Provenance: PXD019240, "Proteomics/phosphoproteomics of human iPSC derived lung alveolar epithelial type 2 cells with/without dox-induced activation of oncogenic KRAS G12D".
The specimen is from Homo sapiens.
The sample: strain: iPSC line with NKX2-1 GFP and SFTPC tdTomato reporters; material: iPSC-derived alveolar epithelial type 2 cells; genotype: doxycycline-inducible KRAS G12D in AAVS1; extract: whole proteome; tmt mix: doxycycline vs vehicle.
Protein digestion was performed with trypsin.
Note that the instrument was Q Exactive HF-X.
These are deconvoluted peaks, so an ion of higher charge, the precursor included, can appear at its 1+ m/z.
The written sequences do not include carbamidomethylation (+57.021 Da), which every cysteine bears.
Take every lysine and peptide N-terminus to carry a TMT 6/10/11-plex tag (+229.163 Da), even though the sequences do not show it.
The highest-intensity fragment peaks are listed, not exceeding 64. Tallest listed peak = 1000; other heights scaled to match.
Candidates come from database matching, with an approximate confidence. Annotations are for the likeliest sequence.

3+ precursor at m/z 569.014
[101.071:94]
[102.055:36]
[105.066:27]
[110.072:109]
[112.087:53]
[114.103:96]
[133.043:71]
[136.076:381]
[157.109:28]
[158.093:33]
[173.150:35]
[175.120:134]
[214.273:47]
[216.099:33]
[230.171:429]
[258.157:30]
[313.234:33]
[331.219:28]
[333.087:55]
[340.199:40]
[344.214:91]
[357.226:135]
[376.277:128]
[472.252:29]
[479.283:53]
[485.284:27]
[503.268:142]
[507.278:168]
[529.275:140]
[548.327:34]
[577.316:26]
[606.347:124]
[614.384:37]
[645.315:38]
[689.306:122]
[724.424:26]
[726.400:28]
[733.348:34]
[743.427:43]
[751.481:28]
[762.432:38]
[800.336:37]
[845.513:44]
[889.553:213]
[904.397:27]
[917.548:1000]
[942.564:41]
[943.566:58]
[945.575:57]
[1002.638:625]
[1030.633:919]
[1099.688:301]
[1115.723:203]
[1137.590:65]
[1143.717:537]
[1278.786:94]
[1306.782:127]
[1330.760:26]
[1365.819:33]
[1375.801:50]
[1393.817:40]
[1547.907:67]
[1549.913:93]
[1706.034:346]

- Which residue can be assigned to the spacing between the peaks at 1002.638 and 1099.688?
  The gap comes to 97.050. The residue that fits is proline (P), residue mass 97.053.

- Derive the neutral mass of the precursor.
  1704.020 Da, the result of (m/z minus 1.00728) times 3.

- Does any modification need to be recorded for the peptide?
  Modifications to report: none.

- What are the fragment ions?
  y1+ +K 376.277; y3+ +GD 548.327; y5+ +PK 1002.638; y6+ +P 1099.688; b1+ +N 344.214; b2+ +Y 507.278; b3+ +V 606.347; a2+ 479.283; int. PPKGD 724.424; imm. Y 136.076; tag ion 230.171

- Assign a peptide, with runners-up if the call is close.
    NYVPPKGDK [near certain]

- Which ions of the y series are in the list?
  y1, y3, y5 and y6.

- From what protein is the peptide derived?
  High mobility group protein B2 (HMGB2, P26583), residues 77 to 85.